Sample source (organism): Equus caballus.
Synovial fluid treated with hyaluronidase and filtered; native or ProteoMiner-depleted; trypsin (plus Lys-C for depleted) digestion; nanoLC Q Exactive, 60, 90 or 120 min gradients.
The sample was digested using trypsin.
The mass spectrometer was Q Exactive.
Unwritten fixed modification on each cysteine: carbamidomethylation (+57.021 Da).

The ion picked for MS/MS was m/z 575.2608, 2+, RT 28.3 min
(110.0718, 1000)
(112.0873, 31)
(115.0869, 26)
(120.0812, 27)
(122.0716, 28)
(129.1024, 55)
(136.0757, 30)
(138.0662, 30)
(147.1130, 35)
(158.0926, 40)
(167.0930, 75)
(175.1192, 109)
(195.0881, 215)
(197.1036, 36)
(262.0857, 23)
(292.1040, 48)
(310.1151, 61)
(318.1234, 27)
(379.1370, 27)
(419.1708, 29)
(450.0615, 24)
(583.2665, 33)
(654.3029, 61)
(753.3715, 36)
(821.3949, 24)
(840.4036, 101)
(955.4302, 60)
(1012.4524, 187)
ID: HGDSVAFTCR
Estimated probability: 99%
PTMs: only the fixed ones | Molecular formula: C47H72N16O16S | Error: +3.3 ppm | Explained intensity: 88% | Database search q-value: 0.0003 | Order not shown by the fragments: F7-C9
Matched peaks: H immonium at 110.07, R-NH3 immonium at 112.09, F immonium at 120.08, y1-NH3 at 158.09, a2 at 167.09, y1 at 175.12, b2 at 195.09, internal-TC at 262.09, b3-H2O at 292.10, b3 at 310.12, y2-NH3 at 318.12, b4-H2O at 379.14, y3-NH3 at 419.17, y4 at 583.27, y5 at 654.30, y6 at 753.37, y7 at 840.40, y8 at 955.43, y9 at 1012.45